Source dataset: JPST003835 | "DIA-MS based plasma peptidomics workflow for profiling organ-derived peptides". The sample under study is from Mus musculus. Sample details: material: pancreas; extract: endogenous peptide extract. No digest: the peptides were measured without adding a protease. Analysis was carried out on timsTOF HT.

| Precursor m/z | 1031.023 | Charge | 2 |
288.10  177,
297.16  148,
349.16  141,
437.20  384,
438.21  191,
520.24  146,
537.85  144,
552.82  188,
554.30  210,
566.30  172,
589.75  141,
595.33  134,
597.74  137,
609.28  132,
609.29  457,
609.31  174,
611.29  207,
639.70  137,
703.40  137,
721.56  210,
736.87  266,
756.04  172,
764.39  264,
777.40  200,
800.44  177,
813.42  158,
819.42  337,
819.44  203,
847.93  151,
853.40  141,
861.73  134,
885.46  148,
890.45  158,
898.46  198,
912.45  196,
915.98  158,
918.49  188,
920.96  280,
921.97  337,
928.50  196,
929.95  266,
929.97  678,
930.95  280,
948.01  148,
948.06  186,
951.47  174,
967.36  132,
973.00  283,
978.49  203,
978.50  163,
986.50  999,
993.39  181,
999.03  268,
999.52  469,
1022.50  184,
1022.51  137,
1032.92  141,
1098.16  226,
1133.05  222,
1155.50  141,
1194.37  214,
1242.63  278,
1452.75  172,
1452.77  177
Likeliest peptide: APQPAVHVQGQEPLTASM(+15.99)LA
Confidence: high, 90%
Alternative assignments: none
Modified residues: oxidation on M18
Formula: C89H145N25O29S
Matched intensity: 31%
Bond coverage: 9 of 19
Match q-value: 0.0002
Source protein: Polyadenylate-binding protein (Pabpc4, Q6PHQ9)
Location: 557-576
Organism: Mus musculus
Order not fixed by the main ion series: A1-Q3, P4-V8, G10-E12, P13-L14, S17-M18
Peak labels:
986.50	b19^2
609.29	y6
437.20	y4
819.42	y8
920.96	b18-H2O^2
1242.63	b12
999.03	precursor-CH4SO^2
929.95	b18^2
777.40	b15^2
928.50	b9
800.44	b8
1452.77	b14
847.93	b17-NH3^2
297.16	b3
1022.51	precursor-NH3^2